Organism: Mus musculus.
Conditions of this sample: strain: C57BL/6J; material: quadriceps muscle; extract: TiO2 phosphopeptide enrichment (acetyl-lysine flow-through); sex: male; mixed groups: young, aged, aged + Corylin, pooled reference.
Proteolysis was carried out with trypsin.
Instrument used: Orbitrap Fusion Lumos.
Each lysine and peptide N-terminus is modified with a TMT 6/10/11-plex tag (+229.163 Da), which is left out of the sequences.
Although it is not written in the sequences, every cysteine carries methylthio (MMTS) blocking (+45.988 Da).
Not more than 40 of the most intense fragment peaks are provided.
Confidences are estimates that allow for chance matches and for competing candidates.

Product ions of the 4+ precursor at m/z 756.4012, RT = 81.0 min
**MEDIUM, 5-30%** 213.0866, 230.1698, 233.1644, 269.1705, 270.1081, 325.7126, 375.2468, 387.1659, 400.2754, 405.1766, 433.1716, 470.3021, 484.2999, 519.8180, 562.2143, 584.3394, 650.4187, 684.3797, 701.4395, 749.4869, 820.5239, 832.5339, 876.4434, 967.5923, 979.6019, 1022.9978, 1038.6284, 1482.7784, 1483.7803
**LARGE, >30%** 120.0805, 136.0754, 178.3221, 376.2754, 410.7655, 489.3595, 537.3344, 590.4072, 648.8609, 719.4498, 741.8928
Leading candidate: GIHIVAFAEEADPDGYEFLETLK (prob. 0.99)
PTMs: only the fixed ones | Explained intensity: 92% | Cleavages seen: 18 of 22 | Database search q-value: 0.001 | Protein match: Calsequestrin-1 (Casq1, O09165) | Peptide ends: one end was not made by the enzyme | Order not fixed by the main ion series: G1-I2, P13-G15, Y16-E17
What each peak is: 120.08 -> imm. F, 136.08 -> imm. Y, 213.09 -> internal DP, 230.17 -> tag ion, 269.17 -> b3(2+), 270.11 -> internal PDG, 325.71 -> b4(2+), 375.25 -> b5(2+), 376.28 -> y1, 400.28 -> b2, 410.77 -> b6(2+), 433.17 -> internal PDGY, 484.30 -> b7(2+), 489.36 -> y2, 519.82 -> b8(2+), 537.33 -> b3, 562.21 -> internal PDGYE, 584.34 -> b9(2+), 590.41 -> y3, 648.86 -> b10(2+), 650.42 -> b4, 684.38 -> b11(2+), 701.44 -> y4-H2O, 719.45 -> y4, 741.89 -> b12(2+), 749.49 -> b5, 820.52 -> b6, 832.53 -> y5, 876.44 -> b15(2+), 967.59 -> b7, 979.60 -> y6, 1038.63 -> b8, 1482.78 -> b12, 1483.78 -> b12 M+1